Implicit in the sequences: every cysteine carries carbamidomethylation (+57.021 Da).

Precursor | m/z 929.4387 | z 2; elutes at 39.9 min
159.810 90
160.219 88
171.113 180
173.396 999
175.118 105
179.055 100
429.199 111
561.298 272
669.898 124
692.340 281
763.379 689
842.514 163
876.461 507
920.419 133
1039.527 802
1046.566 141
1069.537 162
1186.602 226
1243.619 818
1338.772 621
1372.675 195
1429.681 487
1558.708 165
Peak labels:
* 175.118 = y1+
* 561.298 = y5+
* 692.340 = y6+
* 763.379 = y7+
* 876.461 = y8+
* 1039.527 = y9+
* 1186.602 = y10+
* 1243.619 = y11+
* 1372.675 = y12+
* 1429.681 = y13+
* 1558.708 = y14+
* 171.113 = b2+
* 429.199 = b4+
Shortlist:
#1 IGEEGQ[+0.9840]GFYIAMGTLDR 98%
Mods: deamidation on Q6
Theoretical neutral mass: 1856.8615 Da
Precursor mass error: +0.7 ppm
Bonds covered: 12 of 16
Organism: Ferrimicrobium acidiphilum
Residues whose order the peaks leave open: I1-G2, G13-D16

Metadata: The biological material was derived from Ferrimicrobium acidiphilum DSM 19497. Sample conditions: run type: fraction series; strain: DSM 19497; material: cells; fraction: basic reverse phase fraction 09. Proteins were proteolysed with trypsin. MS instrument: Orbitrap Fusion | fragmentation: HCD.